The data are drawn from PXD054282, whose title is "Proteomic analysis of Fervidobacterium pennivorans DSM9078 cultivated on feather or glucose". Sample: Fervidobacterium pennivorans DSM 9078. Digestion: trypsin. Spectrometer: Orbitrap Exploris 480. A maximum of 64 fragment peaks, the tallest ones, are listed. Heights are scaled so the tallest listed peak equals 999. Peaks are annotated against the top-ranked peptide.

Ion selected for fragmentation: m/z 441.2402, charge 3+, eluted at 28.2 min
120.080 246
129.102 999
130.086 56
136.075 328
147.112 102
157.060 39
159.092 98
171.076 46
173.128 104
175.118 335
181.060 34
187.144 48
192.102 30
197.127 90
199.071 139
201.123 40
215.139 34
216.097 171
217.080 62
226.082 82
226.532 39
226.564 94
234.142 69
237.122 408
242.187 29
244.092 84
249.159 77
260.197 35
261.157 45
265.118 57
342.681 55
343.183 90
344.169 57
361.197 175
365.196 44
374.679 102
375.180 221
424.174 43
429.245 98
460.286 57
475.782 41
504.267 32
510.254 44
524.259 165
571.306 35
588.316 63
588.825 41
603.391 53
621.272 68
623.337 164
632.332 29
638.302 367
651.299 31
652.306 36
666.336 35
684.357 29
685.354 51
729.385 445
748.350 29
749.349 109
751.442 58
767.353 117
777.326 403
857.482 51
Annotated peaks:
175.118 → y1 +R
460.286 → y4 +TLA
632.332 → y6 +GD
729.385 → y7 +P
365.196 → y7^2
857.482 → y8 +K
429.245 → y8^2
265.118 → b2 +TY
237.122 → a2
136.075 → imm(Y)
Candidate peptides:
- TYTVKPGDTLAR [firm]
Elemental formula: C58H96N16O19; Calculated monoisotopic mass: 1320.7038 Da; Cleavages seen: 6 of 11; Protein match: 5'-nucleotidase/2',3'-cyclic phosphodiesterase-like hydrolase (Ferpe_1001, H9UC67); Taxon: Fervidobacterium pennivorans; Observed mass: 1320.699 Da; Specificity: one end was not made by the enzyme; Residues whose order the peaks leave open: T1-Y2, T3-V4, G7-D8, T9-A11